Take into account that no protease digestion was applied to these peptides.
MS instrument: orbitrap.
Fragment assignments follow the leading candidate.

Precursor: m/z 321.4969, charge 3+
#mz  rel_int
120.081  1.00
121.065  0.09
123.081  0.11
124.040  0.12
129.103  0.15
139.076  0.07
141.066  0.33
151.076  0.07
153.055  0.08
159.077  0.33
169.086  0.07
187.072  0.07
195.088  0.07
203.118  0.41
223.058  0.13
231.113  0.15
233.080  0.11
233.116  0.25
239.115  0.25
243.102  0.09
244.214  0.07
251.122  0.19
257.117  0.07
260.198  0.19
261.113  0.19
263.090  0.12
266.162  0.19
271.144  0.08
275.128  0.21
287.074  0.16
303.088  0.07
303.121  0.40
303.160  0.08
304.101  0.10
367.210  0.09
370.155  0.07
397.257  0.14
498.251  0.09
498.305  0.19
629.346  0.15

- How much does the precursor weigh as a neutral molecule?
  Using (m/z − 1.00728) × 3, the mass is 961.469 Da.

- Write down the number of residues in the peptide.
  A total of 8 residues.

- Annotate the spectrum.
  120.08 is imm(F), 159.08 is a2, 187.07 is b2, 260.20 is y2, 367.21 is int THK, 370.16 is int MTH, 397.26 is y3, 498.25 is int MTHK, 498.31 is y4, 629.35 is y5

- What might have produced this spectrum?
  GEFMTHKL (prob. 99%)

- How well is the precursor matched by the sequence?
  The deviation from the calculated m/z of 321.4970 is -0.3 ppm.